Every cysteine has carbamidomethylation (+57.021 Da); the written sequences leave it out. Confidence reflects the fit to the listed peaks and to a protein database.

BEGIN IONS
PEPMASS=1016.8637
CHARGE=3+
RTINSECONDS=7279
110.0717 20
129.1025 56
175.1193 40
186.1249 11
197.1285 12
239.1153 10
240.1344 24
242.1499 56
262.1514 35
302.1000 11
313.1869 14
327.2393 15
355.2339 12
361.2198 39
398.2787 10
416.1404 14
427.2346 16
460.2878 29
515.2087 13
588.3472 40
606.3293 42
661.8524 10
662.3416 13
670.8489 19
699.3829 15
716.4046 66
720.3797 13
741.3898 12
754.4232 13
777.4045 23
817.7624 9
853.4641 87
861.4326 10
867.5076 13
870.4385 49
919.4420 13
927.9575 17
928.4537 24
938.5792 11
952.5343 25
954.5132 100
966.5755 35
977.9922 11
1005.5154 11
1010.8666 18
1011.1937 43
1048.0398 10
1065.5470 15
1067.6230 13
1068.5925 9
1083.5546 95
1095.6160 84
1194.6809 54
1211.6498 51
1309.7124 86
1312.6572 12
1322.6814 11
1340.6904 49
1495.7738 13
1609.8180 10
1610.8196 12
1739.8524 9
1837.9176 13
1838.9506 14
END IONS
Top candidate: AGLLAGDRLVEVN(deam)GENVEKETHQQVVSR
Confidence in the match: firm, 99%
Elemental formula: C128H214N40O46
Intensity explained: 85%
Backbone bonds with an ion: 21 of 27
Protein: Na(+)/H(+) exchange regulatory cofactor NHE-RF1 (NHERF1, O14745)
Protein positions: 51-78
Species: Homo sapiens
Observed mass: 3047.569 Da
Peak assignments: 110.0717 immonium H, 175.1193 y1, 239.1153 internal TH, 242.1499 b3, 262.1514 y2, 302.1000 internal N(deam)GE, 327.2393 a4, 355.2339 b4, 361.2198 y3, 416.1404 internal N(deam)GEN, 427.2346 y7^2, 460.2878 y4, 588.3472 y5, 606.3293 y10^2, 662.3416 y11-17^2, 670.8489 y11^2, 699.3829 y6-17, 716.4046 y6, 720.3797 y12^2, 754.4232 b8, 777.4045 y13^2, 853.4641 y7, 861.4326 y15-18^2, 867.5076 b9, 870.4385 y15^2, 919.4420 y16-17^2, 927.9575 y16^2, 928.4537 y16^2 13C, 938.5792 a10, 954.5132 y8, 966.5755 b10, 1010.8666 precursor-18^3, 1011.1937 precursor-17^3, 1048.0398 b20^2, 1065.5470 y9-18, 1067.6230 a11, 1083.5546 y9, 1095.6160 b11, 1194.6809 b12, 1211.6498 y10, 1309.7124 b13, 1322.6814 y11-18, 1340.6904 y11, 1495.7738 b15, 1609.8180 b16, 1610.8196 b16 13C, 1739.8524 y15, 1837.9176 b18

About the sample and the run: The analysed material came from Homo sapiens. The digesting enzyme was trypsin. The technique used to fragment the peptides was HCD.